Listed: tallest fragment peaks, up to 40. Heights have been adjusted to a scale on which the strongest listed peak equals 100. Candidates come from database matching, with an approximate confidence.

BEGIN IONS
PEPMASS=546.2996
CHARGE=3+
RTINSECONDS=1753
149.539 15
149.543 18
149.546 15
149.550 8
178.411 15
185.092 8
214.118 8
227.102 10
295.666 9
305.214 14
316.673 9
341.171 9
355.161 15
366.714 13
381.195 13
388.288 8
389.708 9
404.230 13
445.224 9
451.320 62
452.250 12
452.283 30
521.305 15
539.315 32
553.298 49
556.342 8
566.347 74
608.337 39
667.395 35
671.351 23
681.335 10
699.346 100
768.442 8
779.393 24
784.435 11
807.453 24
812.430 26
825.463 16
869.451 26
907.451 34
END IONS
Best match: [TMTpro]-FSC[Carbamidomethyl]LGTTDK[TMTpro]
Assignment confidence: near certain
Alternatives: none
Modified residues: a TMTpro tag on the N-terminus, carbamidomethylation on C3 and a TMTpro tag on K9 | Elemental formula: C59[13C]14H119N13[15N]4O22S | Calculated mass: 1635.8787 Da | Error: -1.1 ppm | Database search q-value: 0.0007 | Protein: Protein ILRUN (ILRUN, Q9H6K1) | Protein's organism: Homo sapiens | Observed mass: 1635.877 Da
Peak labels: b3 (699.346), y2 (566.347), y1 (451.320), y3 (667.395), b2 (539.315), b1 (452.283), b5 (869.451), b4 (812.430), y5-H2O (807.453), a3 (671.351), y5 (825.463), b2-H2O (521.305), intact tag (305.214), y5-H2O²⁺ (404.230), a4 (784.435), b3-H2O (681.335), y4 (768.442)

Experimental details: The biological material was derived from Homo sapiens. Experimental condition: strain: HCT116; material: cell lysate; extract: soluble fraction after 48-58 °C heat gradient; multiplexed treatments: water control, O-acetyl-ADP-ribose, ADP-ribose, nicotinamide, NAD, AMP (1 mM each). Proteins were cut into peptides with trypsin. The mass spectrometer used was Orbitrap Fusion Lumos, with HCD as the fragmentation method.